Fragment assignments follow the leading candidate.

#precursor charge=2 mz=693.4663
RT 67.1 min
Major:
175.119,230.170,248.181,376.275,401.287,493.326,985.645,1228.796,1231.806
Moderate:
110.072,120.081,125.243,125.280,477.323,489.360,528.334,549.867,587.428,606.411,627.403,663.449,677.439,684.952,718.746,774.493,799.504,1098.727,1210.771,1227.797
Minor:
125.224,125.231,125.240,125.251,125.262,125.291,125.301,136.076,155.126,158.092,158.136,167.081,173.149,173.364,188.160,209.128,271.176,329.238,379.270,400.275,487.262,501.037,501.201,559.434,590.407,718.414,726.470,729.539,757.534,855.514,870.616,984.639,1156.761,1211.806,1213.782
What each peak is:
ion	m/z
y1-NH3	158.092
y1	175.119
whole tag	230.170
y2-NH3	271.176
y3	401.287
b5++	493.326
b6++	549.867
a1	559.434
b1	587.428
b7++	606.411
p-NH3++	684.952
a3	729.539
b3	757.534
y7	799.504
b4	870.616
b5	985.645
b6	1098.727
b7	1211.806
Call: (+229.16)-K(+229.16)GILDLLR 95%
Chemical formula: C58[13C]8H118N14[15N]2O15
Monoisotopic mass: 1384.9172 Da
Matched intensity: 44%
Bonds covered: 6 of 7
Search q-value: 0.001
Taxon: Gadus morhua
Measured neutral mass: 1384.918 Da
Order taken from the database: G2-I3

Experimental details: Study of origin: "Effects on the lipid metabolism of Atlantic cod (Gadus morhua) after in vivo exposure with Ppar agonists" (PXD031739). The specimen is from Gadus morhua. Conditions of this sample: material: liver. Cleavage enzyme: trypsin. Setup: Q Exactive, HCD.